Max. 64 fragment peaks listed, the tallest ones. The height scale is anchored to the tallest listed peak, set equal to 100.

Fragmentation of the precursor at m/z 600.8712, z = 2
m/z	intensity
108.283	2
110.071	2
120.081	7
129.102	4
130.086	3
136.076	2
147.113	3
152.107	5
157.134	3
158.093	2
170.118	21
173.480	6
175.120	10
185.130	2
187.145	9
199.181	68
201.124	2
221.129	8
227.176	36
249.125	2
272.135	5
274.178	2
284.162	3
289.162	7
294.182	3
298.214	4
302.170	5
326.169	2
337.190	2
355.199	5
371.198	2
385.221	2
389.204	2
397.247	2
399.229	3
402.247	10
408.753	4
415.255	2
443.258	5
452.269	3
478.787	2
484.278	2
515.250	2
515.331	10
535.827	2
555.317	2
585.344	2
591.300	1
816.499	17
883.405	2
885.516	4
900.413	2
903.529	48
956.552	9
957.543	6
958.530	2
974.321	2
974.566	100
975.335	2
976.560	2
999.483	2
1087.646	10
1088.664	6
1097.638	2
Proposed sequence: LLASK(+86.04)SLLNR
Match confidence: 90%
Other possibilities: none in contention
Calculated monoisotopic mass: 1199.7238 Da
Precursor mass error: +3.4 ppm
Matched intensity: 76%
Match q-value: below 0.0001
Source protein: Translocon-associated protein subunit beta (Ssr2, Q9CPW5)
Position in protein: 23-32
Species: Mus musculus
Order not shown by the fragments: K5-S6
Peak annotations:
- 175.120: y1
- 289.162: y2
- 402.247: y3
- 515.331: y4
- 816.499: y6
- 408.753: y6++
- 903.529: y7
- 452.269: y7++
- 974.566: y8
- 1087.646: y9
- 227.176: b2
- 298.214: b3
- 158.093: y1-NH3
- 272.135: y2-NH3
- 385.221: y3-NH3
- 585.344: y5-NH3
- 885.516: y7-H2O
- 443.258: y7-H2O++
- 956.552: y8-H2O
- 957.543: y8-NH3
- 478.787: y8-H2O++
- 199.181: a2
- 157.134: internal-LA-CO
- 185.130: internal-LA
- 201.124: internal-SL
- 274.178: internal-SK(+86.04)-CO
- 284.162: internal-SK(+86.04)-H2O
- 302.170: internal-SK(+86.04)
- 389.204: internal-SK(+86.04)S
- 397.247: internal-K(+86.04)SL-H2O
- 415.255: internal-K(+86.04)SL

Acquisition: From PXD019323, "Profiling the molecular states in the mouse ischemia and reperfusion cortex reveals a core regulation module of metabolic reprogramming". In terms of species, the sample is from Mus musculus. Enzyme: trypsin. Fragmentation was carried out by HCD, with Q Exactive Plus as the instrument.